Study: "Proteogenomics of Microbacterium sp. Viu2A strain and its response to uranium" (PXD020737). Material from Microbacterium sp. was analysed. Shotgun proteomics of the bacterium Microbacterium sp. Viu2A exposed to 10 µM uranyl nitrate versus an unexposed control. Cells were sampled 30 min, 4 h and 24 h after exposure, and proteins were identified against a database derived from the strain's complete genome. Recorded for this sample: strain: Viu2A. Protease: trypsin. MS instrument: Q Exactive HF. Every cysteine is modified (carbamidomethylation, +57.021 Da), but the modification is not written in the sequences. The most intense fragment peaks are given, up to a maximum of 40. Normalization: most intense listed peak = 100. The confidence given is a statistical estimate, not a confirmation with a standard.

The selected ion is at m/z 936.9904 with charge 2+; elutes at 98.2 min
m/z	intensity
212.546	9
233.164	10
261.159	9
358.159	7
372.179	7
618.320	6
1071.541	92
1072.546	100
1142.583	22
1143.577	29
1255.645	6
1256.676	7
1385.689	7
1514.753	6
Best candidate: FLVEELAPATGEVDAVGR
Confidence: tentative, 60%
Next best: none of these, tentative, 40%
Neutral mass: 1871.966 Da
Fragment assignments:
1071.541,y11
1142.583,y12
1255.645,y13
261.159,b2
618.320,b5
233.164,a2
358.159,int. VEE
372.179,int. EEL
1072.546,y11 isotope
1143.577,y12 isotope